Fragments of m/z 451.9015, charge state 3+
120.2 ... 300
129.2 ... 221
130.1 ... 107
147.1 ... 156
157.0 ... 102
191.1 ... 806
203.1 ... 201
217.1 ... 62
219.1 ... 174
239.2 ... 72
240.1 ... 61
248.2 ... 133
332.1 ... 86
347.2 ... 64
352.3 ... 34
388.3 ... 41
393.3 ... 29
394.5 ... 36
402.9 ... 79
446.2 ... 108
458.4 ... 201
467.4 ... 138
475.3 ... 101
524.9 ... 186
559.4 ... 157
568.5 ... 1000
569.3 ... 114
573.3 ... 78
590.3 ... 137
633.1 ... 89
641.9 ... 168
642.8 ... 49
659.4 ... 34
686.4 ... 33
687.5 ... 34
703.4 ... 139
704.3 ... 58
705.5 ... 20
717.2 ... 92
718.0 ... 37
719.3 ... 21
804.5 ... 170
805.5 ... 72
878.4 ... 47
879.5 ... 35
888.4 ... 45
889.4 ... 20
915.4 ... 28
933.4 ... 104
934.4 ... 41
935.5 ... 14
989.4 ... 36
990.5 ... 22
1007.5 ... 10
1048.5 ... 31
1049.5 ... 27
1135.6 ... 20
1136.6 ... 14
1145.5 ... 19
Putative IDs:
#1 AFSDETLDKVTK (firm)
Chemical formula: C59H96N14O22
Monoisotopic mass: 1352.6824 Da
Matched intensity: 76%
Backbone bonds with an ion: 11 of 11
Observed mass: 1352.683 Da
Peptide ends: one end was not made by the enzyme
Order not fixed by the main ion series: none
Labelled peaks: F immonium 120.2 | y1-H2O 129.2 | y1 147.1 | a2 191.1 | b2 219.1 | y2 248.2 | y3 347.2 | y6²⁺ 352.3 | y7²⁺ 402.9 | precursor-H2O³⁺ 446.2 | y8-H2O²⁺ or y4-NH3 458.4 | y8²⁺ 467.4 | y4 475.3 | y9²⁺ 524.9 | y10-H2O²⁺ 559.4 | y10²⁺ 568.5 | y5-NH3 573.3 | y5 590.3 | y11²⁺ 641.9 | y6-NH3 686.4 | y6 703.4 | y6 13C 704.3 | y7 804.5 | y7 13C 805.5 | y8 933.4 | y8 13C 934.4 | b9-H2O 989.4 | b9 1007.5 | y9 1048.5 | y10 1135.6 | y10 13C 1136.6

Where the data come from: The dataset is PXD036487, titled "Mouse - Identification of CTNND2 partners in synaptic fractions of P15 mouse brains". The sample under study is from Mus musculus. The sample: strain: Swiss; material: brain synaptic membrane fraction; time: postnatal day 15. Proteolytic enzyme: trypsin. MS2 spectra: HCD, acquired on Orbitrap Fusion. The fragment scans are low resolution (about ±0.5 m/z).